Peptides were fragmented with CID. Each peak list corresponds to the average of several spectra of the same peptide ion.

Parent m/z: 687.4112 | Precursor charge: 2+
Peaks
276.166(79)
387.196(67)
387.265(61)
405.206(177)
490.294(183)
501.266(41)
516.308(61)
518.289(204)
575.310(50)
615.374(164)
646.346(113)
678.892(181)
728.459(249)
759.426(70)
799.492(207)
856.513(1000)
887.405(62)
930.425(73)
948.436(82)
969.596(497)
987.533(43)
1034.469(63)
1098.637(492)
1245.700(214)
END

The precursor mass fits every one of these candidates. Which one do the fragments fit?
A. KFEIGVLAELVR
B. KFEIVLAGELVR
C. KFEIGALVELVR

Option: C; peptide: KFEIGALVELVR. The b and y ion matches total 12 for A, 10 for B and 16 for C.

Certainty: 0.99
Labelled peaks: [(387.265, "y3"), (516.308, "y4"), (615.374, "y5"), (728.459, "y6"), (799.492, "y7"), (856.513, "y8"), (969.596, "y9"), (1098.637, "y10"), (1245.700, "y11"), (276.166, "b2"), (405.206, "b3"), (518.289, "b4"), (575.310, "b5"), (646.346, "b6"), (759.426, "b7"), (987.533, "b9"), (387.196, "b3-H2O"), (501.266, "b4-NH3"), (490.294, "a4"), (678.892, "parent-NH3++")]